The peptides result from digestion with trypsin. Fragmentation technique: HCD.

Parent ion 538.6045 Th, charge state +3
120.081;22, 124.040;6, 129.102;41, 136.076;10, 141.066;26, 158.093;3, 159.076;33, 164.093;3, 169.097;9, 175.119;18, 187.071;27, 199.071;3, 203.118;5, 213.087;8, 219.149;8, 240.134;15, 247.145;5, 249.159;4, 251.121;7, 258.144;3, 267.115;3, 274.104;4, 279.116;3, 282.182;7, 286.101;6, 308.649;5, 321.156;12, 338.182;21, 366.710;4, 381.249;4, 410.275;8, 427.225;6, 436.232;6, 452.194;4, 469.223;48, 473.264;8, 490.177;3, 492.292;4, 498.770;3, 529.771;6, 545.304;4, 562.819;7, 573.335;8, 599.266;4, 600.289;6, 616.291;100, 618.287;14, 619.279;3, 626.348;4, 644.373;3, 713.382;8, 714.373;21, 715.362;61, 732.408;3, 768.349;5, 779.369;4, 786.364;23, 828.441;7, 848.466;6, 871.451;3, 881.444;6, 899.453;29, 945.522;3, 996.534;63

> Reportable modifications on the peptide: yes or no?
No, nothing to report.

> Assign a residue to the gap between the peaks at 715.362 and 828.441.
Observed 113.079, residue mass 113.084, matched to leucine or isoleucine (L/I).

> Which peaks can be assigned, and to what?
616.291 = y4, 996.534 = y8, 715.362 = y5, 469.223 = y3, 159.076 = a2, 899.453 = b9, 187.071 = b2, 786.364 = b8, 120.081 = imm(F), 714.373 = y12²⁺, 338.182 = y2, 175.119 = y1, 240.134 = EK-H2O internal, 321.156 = y2-NH3, 136.076 = imm(Y), 169.097 = PA internal, 219.149 = VF-CO internal, 410.275 = KPAI internal, 828.441 = y6, 282.182 = PAI internal, 251.121 = FM-CO internal, 562.819 = y9²⁺, 881.444 = b9-H2O, 308.649 = y4²⁺, 768.349 = b8-H2O, 247.145 = VF internal, 274.104 = b3, 599.266 = y4-NH3, 381.249 = PAIV internal, 452.194 = y3-NH3, 498.770 = y8²⁺, 279.116 = FM internal, 871.451 = a9, 258.144 = EK internal, 490.177 = b5, 158.093 = y1-NH3

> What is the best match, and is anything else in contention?
- GESSEKPAIVFMYR, very high

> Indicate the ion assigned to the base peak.
At m/z 616.291: y4, corresponding to the last 4 residues (FMYR), charge 1+.

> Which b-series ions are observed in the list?
b2, b3, b5, b8 and b9.

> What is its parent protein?
Inactive tyrosine-protein kinase PEAK1 (PEAK1, Q9H792), residues 979 to 992.